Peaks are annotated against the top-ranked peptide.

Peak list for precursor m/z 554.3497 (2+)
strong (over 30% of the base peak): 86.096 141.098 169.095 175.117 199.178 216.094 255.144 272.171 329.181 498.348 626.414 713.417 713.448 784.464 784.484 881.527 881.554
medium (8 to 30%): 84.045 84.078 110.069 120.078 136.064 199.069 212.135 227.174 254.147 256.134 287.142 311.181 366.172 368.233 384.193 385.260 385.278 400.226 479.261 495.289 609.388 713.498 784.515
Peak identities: 84.045 = immonium Q-NH3 | 86.096 = immonium L/I | 175.117 = y1 | 199.178 = a2 | 227.174 = b2 | 255.144 = y2-NH3 | 272.171 = y2 | 329.181 = internal SQI | 368.233 = y3-NH3 | 385.260 = y3 | 498.348 = y4 | 713.417 = y6 | 784.464 = y7 | 881.527 = y8
Candidate: LIPASQILPR (confidence 99%)
Modifications: none
Molecular formula: C51H90N14O13
Theoretical neutral mass: 1106.6812 Da
Observed mass: 1106.685 Da

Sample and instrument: Source species: Klebsiella pneumoniae. Recorded for this sample: extract: phosphopeptide enrichment. The enzyme used for digestion was trypsin. The mass spectrometer used for acquisition was TripleTOF 5600.